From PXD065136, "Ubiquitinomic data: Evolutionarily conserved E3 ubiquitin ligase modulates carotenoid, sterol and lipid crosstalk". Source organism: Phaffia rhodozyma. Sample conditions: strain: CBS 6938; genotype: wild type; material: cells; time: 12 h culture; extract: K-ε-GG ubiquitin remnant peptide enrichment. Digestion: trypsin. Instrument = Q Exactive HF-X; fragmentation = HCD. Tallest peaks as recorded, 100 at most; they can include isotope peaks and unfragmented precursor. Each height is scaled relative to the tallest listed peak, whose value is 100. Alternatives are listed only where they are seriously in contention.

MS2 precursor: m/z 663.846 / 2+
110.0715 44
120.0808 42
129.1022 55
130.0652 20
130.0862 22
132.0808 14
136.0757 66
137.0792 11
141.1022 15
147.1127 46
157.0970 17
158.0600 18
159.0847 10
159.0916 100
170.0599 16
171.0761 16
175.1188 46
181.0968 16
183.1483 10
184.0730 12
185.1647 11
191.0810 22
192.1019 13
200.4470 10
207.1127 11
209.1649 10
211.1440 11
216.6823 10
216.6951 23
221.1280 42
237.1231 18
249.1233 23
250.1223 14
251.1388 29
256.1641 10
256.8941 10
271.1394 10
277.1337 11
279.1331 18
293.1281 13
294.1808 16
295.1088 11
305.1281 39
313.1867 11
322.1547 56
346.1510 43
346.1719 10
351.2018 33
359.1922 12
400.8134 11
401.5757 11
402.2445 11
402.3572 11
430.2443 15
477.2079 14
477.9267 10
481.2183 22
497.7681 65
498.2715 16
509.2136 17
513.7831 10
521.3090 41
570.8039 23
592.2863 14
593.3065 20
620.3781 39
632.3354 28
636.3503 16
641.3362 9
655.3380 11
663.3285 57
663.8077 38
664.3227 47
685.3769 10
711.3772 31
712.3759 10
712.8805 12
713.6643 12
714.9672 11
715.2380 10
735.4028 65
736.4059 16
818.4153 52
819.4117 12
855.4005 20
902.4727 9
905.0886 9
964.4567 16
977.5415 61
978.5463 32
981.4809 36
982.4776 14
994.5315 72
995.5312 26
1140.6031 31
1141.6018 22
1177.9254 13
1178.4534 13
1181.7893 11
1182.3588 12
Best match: WYK[GG]DVGLGFK (very strong, 99%)
Share of listed intensity explained: 34%
Backbone bonds with an ion: 8 of 9
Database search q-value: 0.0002
Source protein: 40s ribosomal protein s11 (A0A0F7SWC9)
Taxon: Phaffia rhodozyma
Identified fragments: 159.0916 imm W; 136.0757 imm Y; 735.4028 y7; 977.5415 y8; 322.1547 a2; 129.1022 y1-H2O; 147.1127 y1; 120.0808 imm F; 521.3090 y5; 620.3781 y6; 351.2018 y3; 978.5463 y8 M+1; 1140.6031 y9; 570.8039 y9^2; 130.0862 y1-NH3; 1141.6018 y9 M+1; 736.4059 y7 M+1; 294.1808 y2; 592.2863 b3; 137.0792 imm Y M+1; 655.3380 parent-NH3^2